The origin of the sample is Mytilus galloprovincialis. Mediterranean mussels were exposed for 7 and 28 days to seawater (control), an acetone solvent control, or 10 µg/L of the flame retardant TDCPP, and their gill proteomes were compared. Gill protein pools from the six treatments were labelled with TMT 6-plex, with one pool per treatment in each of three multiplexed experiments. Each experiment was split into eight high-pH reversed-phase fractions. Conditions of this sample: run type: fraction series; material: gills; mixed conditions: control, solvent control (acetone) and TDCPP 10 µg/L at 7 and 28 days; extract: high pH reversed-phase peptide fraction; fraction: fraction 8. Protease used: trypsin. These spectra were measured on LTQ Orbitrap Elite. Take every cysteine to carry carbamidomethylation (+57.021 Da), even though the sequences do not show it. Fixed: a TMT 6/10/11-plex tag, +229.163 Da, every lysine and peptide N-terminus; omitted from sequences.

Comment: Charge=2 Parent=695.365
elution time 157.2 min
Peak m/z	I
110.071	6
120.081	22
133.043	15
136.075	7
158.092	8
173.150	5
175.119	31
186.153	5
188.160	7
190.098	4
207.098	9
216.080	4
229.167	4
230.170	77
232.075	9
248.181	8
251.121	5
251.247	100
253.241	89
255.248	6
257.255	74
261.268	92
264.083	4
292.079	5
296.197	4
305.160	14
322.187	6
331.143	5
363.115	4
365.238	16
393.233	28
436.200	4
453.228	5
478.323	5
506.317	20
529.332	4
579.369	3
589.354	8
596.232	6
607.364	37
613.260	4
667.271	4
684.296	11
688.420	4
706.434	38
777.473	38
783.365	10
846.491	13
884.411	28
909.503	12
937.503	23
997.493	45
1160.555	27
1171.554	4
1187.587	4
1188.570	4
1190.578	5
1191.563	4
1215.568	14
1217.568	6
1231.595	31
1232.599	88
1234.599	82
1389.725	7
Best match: YLTVACMFR
Confidence: 99%
Mods: only the fixed ones; Explained intensity: 43%; Bonds covered: 8 of 8; Neutral mass: 1388.715 Da; Order taken from the database: none
Annotation: 120.081 (imm(F)), 133.043 (imm(C(cam))), 136.075 (imm(Y)), 158.092 (y1-17), 175.119 (y1), 230.170 (whole tag), 305.160 (y2-17), 322.187 (y2), 331.143 (int(VAC)), 363.115 (int(ACM)), 365.238 (a1), 393.233 (b1), 436.200 (y3-17), 453.228 (y3), 478.323 (a2), 506.317 (b2), 579.369 (a3), 589.354 (b3-18), 596.232 (y4-17), 607.364 (b3), 613.260 (y4), 667.271 (y5-17), 684.296 (y5), 688.420 (b4-18), 706.434 (b4), 777.473 (b5), 783.365 (y6), 884.411 (y7), 909.503 (a6), 937.503 (b6), 997.493 (y8), 1389.725 (prec)